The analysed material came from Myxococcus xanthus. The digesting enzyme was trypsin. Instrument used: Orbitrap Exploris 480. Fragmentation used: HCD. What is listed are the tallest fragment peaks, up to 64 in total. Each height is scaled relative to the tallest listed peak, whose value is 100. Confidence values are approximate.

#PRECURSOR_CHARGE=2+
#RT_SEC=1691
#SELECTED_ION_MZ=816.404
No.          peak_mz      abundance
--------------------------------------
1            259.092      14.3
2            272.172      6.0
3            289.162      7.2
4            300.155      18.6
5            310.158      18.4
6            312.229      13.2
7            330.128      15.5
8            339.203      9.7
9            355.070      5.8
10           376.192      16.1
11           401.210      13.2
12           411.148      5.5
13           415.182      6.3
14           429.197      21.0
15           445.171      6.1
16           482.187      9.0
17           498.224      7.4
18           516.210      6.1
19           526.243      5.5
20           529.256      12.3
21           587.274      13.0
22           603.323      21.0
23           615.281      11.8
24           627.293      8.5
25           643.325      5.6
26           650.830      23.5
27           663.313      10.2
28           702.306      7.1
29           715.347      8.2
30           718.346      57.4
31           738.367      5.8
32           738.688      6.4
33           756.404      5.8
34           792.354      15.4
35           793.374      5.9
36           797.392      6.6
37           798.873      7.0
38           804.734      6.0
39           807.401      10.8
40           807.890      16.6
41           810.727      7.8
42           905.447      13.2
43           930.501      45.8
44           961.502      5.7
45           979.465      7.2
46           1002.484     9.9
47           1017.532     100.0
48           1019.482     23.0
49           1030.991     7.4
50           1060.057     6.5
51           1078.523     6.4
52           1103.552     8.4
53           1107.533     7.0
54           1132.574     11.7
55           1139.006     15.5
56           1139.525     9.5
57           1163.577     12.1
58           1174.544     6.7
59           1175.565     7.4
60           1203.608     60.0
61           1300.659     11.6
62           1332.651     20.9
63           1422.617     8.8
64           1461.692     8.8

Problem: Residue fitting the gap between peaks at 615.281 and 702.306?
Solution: The peaks are 87.025 apart, matching serine (S) with residue mass 87.032.

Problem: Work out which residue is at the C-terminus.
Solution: Arginine, i.e. R.

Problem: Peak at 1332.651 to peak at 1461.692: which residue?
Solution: Spacing 129.041 -> glutamate (E), residue mass 129.043.

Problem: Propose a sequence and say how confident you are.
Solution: VAEEWSLVDNLSGGR
P(correct): 0.99

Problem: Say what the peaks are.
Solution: 259.092 -> int(EE) | 289.162 -> y3 | 300.155 -> b3 | 330.128 -> int(AEE) | 376.192 -> y4 | 429.197 -> b4 | 445.171 -> int(EEW) | 516.210 -> int(AEEW) | 603.323 -> y6 | 615.281 -> b5 | 702.306 -> b6 | 718.346 -> y7 | 797.392 -> b7-H2O | 807.401 -> p-H2O²⁺ | 807.890 -> p-NH3²⁺ | 930.501 -> y9 | 1017.532 -> y10 | 1203.608 -> y11 | 1332.651 -> y12 | 1461.692 -> y13

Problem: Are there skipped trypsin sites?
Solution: Missed sites: 0.

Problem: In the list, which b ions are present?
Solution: b3, b4, b5 and b6.

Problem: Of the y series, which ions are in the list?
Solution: y3, y4, y6, y7, y9, y10, y11, y12 and y13.

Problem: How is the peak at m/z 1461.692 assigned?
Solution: The m/z 1461.692 peak is y13, meaning the last 13 residues (EEWSLVDNLSGGR), charge 1+.